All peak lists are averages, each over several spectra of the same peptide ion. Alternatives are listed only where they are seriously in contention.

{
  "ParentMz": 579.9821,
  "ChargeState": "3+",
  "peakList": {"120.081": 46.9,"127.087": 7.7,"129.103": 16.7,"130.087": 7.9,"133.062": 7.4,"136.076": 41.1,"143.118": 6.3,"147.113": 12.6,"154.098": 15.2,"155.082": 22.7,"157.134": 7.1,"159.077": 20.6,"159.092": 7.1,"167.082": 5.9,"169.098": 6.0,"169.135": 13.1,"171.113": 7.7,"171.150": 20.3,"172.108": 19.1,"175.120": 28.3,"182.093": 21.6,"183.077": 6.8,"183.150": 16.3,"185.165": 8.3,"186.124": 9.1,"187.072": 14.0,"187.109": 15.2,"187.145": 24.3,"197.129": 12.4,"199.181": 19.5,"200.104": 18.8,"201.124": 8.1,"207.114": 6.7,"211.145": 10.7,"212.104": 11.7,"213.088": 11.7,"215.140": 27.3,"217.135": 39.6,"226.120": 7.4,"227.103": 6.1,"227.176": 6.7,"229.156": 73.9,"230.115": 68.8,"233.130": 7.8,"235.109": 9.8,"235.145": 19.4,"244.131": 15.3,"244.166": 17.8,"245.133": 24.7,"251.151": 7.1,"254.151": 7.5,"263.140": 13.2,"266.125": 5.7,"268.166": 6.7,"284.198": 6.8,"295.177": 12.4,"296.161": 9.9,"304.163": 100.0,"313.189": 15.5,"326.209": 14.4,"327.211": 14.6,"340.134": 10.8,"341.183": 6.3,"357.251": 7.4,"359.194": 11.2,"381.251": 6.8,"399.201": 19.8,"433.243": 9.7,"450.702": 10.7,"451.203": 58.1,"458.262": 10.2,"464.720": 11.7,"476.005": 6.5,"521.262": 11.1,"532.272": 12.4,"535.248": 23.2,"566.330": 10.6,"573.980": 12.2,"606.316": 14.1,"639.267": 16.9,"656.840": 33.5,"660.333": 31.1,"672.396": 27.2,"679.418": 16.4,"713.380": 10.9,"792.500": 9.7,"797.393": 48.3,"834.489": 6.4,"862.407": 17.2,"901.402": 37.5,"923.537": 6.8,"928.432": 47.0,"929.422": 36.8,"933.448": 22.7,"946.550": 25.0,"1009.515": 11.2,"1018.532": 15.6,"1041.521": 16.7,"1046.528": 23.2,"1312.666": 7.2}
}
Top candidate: QALITGLIMHQLDER
Estimated confidence: high
Close rivals: none in contention
Chemical formula: C75H128N22O23S | Monoisotopic mass: 1736.9243 Da | Share of listed intensity explained: 33% | Residues whose order the peaks leave open: Q1-A2, G6-L7, L12-D13
Matched peaks: 172.108 (a2); 175.120 (y1); 182.093 (b2-H2O); 183.077 (b2-NH3); 200.104 (b2); 284.198 (int. GLI); 295.177 (b3-H2O); 296.161 (b3-NH3); 304.163 (y2); 313.189 (b3); 399.201 (y6²⁺); 464.720 (y7²⁺); 521.262 (y8²⁺); 532.272 (y4); 566.330 (b6-H2O); 573.980 (precursor-H2O³⁺); 606.316 (y10²⁺); 656.840 (y11²⁺); 660.333 (y5); 679.418 (b7-H2O); 713.380 (y12²⁺); 792.500 (b8-H2O); 797.393 (y6); 923.537 (b9-H2O); 928.432 (y7); 929.422 (y7 M+1); 1041.521 (y8); 1312.666 (y11)

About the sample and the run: The sample was sourced from Escherichia coli. Fragment ions were generated by HCD.